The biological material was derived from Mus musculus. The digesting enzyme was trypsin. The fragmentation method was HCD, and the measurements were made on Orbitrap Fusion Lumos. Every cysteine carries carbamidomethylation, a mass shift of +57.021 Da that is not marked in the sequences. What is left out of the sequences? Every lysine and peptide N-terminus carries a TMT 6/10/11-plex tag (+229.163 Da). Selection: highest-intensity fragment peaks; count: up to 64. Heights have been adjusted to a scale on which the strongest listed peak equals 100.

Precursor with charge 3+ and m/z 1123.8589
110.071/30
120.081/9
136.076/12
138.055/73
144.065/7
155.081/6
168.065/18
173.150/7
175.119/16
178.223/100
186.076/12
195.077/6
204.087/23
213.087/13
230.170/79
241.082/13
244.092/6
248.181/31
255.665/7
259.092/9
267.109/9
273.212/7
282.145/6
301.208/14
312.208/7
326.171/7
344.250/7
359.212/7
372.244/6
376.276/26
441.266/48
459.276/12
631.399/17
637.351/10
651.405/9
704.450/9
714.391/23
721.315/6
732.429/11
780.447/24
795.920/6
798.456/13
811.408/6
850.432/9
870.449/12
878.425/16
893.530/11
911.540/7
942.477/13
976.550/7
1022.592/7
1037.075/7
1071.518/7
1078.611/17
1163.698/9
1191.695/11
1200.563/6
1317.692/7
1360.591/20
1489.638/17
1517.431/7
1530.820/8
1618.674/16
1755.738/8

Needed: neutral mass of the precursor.
That works out to 3368.555 Da: (m/z − 1.00728) × 3.

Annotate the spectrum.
{"y1+": 175.119, "y7+": 714.391, "y9+": 942.477, "y10+": 1071.518, "y11+": 1200.563, "y12+": 1360.591, "y13+": 1489.638, "y14+": 1618.674, "y15+": 1755.738, "b1+": 301.208, "b2+": 372.244, "b6+": 878.425, "y8-NH3+": 811.408, "b3-H3PO4+": 441.266, "b5-H3PO4+": 651.405, "b6-H3PO4+": 780.447, "b7-H3PO4+": 893.530, "b9-H3PO4+": 1078.611, "b10-H3PO4+": 1191.695, "a1+": 273.212, "a2+": 344.250, "a6+": 850.432, "internal-LPD": 326.171, "internal-PDLHEE": 721.315, "imm. H": 110.071, "tag ion": 230.170}

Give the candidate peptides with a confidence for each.
AAS(+79.97)PLELQGLPDLHEECEENNPSAGNLR
Posterior probability: 99%
Close rivals: none

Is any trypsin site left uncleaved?
None were missed.

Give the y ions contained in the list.
y1, y7, y9, y10, y11, y12, y13, y14 and y15.